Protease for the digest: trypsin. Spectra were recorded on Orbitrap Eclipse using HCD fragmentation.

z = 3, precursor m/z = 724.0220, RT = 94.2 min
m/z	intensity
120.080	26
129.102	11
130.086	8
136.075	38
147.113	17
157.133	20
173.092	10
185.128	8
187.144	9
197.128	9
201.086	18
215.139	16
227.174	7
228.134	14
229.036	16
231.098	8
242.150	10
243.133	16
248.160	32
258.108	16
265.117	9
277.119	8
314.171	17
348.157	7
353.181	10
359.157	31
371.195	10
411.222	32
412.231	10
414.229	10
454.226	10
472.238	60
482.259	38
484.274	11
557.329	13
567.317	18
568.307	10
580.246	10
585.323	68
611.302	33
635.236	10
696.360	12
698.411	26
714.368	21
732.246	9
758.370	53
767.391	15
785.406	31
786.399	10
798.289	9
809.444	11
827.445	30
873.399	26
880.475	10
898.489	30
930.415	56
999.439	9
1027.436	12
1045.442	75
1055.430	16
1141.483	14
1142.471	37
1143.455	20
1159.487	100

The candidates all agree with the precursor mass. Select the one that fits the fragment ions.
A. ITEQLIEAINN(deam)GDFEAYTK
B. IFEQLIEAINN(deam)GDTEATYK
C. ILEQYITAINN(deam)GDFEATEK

The peptide is ITEQLIEAINN(deam)GDFEAYTK (A).

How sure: 98%
Fragment matches: F immonium (120.080) | y1-H2O (129.102) | y1-NH3 (130.086) | Y immonium (136.075) | y1 (147.113) | int(AI-CO) (157.133) | int(EA-CO) (173.092) | int(AI) (185.128) | a2 (187.144) | b2-H2O (197.128) | int(EA) (201.086) | b2 (215.139) | int(LI) (227.174) | int(IN) (228.134) | int(TE) (231.098) | int(QL) (242.150) | int(IE) (243.133) | y2 (248.160) | int(EQ) (258.108) | int(YT) (265.117) | int(FE) (277.119) | int(IEA) (314.171) | int(FEA) (348.157) | int(TEQ) (359.157) | y3 (411.222) | b4-H2O (454.226) | b4 (472.238) | y4 (482.259) | int(EQLI) (484.274) | a5 (557.329) | b5-H2O (567.317) | y10++ (580.246) | b5 (585.323) | y5 (611.302) | b6 (698.411) | y6 (758.370) | b7-H2O (809.444) | b7 (827.445) | y7 (873.399) | b8-H2O (880.475) | b8 (898.489) | y8 (930.415) | y9-H2O (1027.436) | y9 (1045.442) | y10-H2O (1141.483) | y10-NH3 (1142.471) | y10 (1159.487)